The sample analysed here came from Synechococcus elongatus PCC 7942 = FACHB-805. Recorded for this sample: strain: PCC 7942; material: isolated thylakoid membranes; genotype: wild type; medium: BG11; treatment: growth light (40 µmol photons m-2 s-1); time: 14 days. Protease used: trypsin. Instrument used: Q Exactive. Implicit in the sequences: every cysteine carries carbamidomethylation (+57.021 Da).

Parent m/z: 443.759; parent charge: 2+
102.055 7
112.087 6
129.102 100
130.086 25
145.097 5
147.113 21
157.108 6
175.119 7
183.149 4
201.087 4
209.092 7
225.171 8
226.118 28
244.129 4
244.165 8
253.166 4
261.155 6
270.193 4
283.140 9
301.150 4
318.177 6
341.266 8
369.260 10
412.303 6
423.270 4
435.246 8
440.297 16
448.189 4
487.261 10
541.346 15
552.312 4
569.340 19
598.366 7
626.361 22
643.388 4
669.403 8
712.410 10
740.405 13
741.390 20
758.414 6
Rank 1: RLVAEGNK, 99%
Matched intensity: 71% | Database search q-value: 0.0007 | Observed mass: 885.503 Da
Explained peaks:
102.055 imm. E
112.087 imm. R-NH3
129.102 y1-H2O
130.086 y1-NH3
147.113 y1
201.087 int AE
244.129 y2-NH3
253.166 b2-NH3
261.155 y2
270.193 b2
301.150 y3-NH3
318.177 y3
341.266 a3
369.260 b3
412.303 a4
423.270 b4-NH3
435.246 parent-NH3++
440.297 b4
541.346 a5
552.312 b5-NH3
569.340 b5
598.366 a6
626.361 b6
712.410 a7
740.405 b7